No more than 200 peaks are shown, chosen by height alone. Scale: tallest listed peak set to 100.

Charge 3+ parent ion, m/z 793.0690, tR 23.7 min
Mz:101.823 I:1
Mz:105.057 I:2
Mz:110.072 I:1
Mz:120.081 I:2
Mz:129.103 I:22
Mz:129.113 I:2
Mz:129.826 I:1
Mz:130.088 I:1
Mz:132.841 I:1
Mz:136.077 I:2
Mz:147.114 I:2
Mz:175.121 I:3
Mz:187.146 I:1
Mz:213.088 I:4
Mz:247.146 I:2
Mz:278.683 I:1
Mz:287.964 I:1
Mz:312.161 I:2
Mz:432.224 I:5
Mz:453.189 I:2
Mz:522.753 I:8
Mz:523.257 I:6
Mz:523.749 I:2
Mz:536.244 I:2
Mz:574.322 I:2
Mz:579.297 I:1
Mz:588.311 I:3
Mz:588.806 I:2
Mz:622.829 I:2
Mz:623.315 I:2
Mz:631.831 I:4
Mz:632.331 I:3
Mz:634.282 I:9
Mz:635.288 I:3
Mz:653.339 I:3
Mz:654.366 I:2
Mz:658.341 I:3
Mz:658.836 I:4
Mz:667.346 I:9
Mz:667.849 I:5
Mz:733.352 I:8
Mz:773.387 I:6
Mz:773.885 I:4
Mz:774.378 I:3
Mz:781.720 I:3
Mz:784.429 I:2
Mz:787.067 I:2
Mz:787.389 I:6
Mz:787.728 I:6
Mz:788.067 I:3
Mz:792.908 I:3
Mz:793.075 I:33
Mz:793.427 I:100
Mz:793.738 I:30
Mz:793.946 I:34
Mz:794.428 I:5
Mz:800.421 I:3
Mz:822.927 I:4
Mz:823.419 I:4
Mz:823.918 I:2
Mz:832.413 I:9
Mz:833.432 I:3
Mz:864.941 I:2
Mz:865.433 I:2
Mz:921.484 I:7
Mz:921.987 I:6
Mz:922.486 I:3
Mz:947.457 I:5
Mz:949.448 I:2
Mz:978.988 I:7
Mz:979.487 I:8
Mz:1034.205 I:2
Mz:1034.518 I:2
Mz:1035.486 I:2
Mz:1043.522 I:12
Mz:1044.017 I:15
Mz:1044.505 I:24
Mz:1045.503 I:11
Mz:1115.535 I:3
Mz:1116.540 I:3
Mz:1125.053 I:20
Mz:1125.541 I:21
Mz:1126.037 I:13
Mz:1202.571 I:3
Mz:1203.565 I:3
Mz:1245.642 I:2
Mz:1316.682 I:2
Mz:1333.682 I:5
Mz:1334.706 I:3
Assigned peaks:
1044.505 → y9
1125.053 → y19^2
1044.017 → y18^2+i
1043.522 → y18^2
1045.503 → y9+i
667.346 → b11^2
634.282 → y5
832.413 → y7
733.352 → y6
522.753 → y9^2
979.487 → y17^2+i
921.484 → y16^2
978.988 → y17^2
787.728 → prec-NH3^3+i
787.389 → prec-NH3^3
921.987 → y16^2+i
773.387 → b13^2
523.257 → y9^2+i
947.457 → y8
432.224 → y3
667.849 → b11^2+i
1333.682 → b11
631.831 → b10^2
773.885 → b13^2+i
658.836 → b11-NH3^2
213.088 → internal PD
822.927 → b14^2
922.486 → y16^2+2i
658.341 → b11-H2O^2
635.288 → y5+i
1116.540 → y19-NH3^2
175.121 → y1
788.067 → prec-NH3^3+2i
632.331 → b10^2+i
1115.535 → y10
1203.565 → y11+i
1202.571 → y11
588.311 → b9^2
800.421 → y14^2
1245.642 → b10-NH3
787.067 → prec-H2O^3
1034.518 → y18-H2O^2
136.077 → immonium Y
864.941 → y15^2
623.315 → b10-NH3^2
1316.682 → b11-NH3
536.244 → b4
312.161 → internal PDV
129.113 → immonium R
622.829 → b10-H2O^2
579.297 → b9-H2O^2
ID: KYEDLERQLSAPDVVSDQER, probability 90%
Formula: C100H161N29O38
Precursor mass error: +12.4 ppm
Explained intensity: 47%
Cleavages seen: 15 of 19
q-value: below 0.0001
Observed mass: 2376.185 Da
Order taken from the database: R7-L9, S16-D17, Q18-E19

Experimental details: Sample details: material: cells; genotype: wild type; treatment: electron donor: ethanol; dose: 20 mM; medium: sulfate basal medium with cobalt and vitamin B12; time: mid-exponential phase. Enzyme: trypsin. Instrument: Orbitrap Exploris 480, HCD.